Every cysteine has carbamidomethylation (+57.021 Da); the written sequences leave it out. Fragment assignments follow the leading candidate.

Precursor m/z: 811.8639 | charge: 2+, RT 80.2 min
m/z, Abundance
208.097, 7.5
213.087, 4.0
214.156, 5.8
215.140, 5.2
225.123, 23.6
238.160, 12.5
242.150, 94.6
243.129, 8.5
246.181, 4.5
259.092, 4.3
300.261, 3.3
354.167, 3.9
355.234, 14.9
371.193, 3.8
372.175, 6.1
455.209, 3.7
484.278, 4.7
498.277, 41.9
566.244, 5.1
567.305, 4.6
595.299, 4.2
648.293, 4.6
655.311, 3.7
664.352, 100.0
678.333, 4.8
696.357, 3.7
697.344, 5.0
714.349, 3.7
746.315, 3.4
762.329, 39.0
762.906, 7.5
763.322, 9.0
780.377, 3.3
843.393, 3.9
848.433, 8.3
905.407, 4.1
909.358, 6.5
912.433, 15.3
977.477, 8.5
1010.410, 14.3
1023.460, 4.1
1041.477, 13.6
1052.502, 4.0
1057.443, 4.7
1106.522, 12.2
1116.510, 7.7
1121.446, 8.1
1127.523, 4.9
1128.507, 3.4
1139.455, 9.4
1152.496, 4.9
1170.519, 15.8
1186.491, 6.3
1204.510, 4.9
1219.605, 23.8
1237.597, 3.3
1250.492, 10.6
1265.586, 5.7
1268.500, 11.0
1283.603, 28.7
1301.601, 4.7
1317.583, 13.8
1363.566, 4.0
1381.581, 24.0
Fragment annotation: y2 +GR(+6.02) at 238.160; y4 +PY at 498.277; y6 +PS(+79.97) at 762.329; y7 +M(+15.99) at 909.358; y8 +T at 1010.410; y9 +E at 1139.455; y10 +E at 1268.500; y11 +L at 1381.581; b2 +LQ at 242.150; b3 +L at 355.234; b4 +E at 484.278; y6-H3PO4 at 664.352; y8-H3PO4 at 912.433; y9-H3PO4 at 1041.477; y9-H2O at 1121.446; y10-H3PO4 at 1170.519; y10-H2O at 1250.492; y11-H3PO4 at 1283.603; y11-CH4SO at 1317.583; y11-H2O at 1363.566; y12-H2O++ at 746.315; b2-NH3 at 225.123; b6-H2O at 696.357; b6-NH3 at 697.344; b7-H2O at 843.393; a2 at 214.156; int EE at 259.092; int LEE-H2O at 354.167; int QLE at 371.193; int LEE at 372.175
Rank 1: LQLEETM(+15.99)PS(+79.97)PYGR(+6.02) (confidence 0.99)
PTMs: oxidation on M7, phosphorylation on S9 and a heavy SILAC label on R13
Calculated mass: 1621.7155 Da
Intensity explained: 73%
Neutral mass: 1621.713 Da
Order not shown by the fragments: L1-Q2, P8-S9, P10-Y11, G12-R13

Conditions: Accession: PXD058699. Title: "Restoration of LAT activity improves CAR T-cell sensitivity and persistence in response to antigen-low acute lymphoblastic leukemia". The biological material was derived from Homo sapiens. The study asks why CD22BBz CAR T-cells respond poorly to antigen-low leukemia, using SILAC phosphoproteomics. CD22BBz CAR Jurkat cells were co-incubated for 15 minutes with NALM6 cells expressing wild-type or low CD22. Heavy and light CAR-Jurkat cells were mixed per replicate, with label-flip in two of four replicates. The sample: strain: Jurkat (CD22BBz CAR clone) co-incubated with NALM6; material: cells; time: 15 min co-incubation; extract: phosphopeptides (TiO2 and Fe-NTA enrichment); fraction: high pH fraction 5. The protease used was trypsin. MS/MS on Q Exactive HF-X, fragmentation by HCD.